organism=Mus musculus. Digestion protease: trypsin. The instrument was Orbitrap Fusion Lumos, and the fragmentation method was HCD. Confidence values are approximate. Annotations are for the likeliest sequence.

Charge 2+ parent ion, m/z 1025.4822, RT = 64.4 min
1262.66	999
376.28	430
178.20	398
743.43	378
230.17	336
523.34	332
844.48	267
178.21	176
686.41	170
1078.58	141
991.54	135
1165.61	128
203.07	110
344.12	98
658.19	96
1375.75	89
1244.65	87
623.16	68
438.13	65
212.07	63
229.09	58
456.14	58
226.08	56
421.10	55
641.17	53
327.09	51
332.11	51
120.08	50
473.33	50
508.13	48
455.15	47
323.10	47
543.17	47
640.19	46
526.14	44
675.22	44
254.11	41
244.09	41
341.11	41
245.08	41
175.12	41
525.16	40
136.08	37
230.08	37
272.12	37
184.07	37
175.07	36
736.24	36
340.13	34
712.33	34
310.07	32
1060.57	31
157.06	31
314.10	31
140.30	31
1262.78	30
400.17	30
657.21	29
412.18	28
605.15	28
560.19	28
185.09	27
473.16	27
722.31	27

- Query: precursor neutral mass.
  Neutral mass = 2 × (m/z − 1.00728) = 2048.950 Da.

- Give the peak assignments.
  120.08: immonium F, 136.08: immonium Y, 175.07: a2, 185.09: PS internal, 203.07: b2, 226.08: EN-H2O internal, 229.09: NN internal, 230.08: ND internal, 230.17: intact tag, 244.09: EN internal, 245.08: DE internal, 254.11: PSS-H2O internal, 272.12: PSS internal, 314.10: b3-H2O, 332.11: b3, 344.12: NND internal, 376.28: y1, 473.16: DENN internal, 523.34: y2, 543.17: b5-NH3, 560.19: b5, 657.21: b6-H2O, 658.19: b6-NH3, 675.22: b6, 686.41: y3, 743.43: y4, 844.48: y5, 991.54: y6, 1060.57: y7-H2O, 1078.58: y7, 1165.61: y8, 1244.65: y9-H2O, 1262.66: y9, 1375.75: y10

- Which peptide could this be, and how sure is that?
  SDENNDLPSSFTGYFK[+229.1629] - 99%

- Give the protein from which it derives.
  Interferon-inducible GTPase 1 (Iigp1, Q9QZ85), residues 10 to 25.

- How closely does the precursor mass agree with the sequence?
  Against the calculated m/z of 1025.4838, the error is -1.5 ppm.

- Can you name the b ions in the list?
  b2, b3, b5 and b6.

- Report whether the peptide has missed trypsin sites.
  There are none.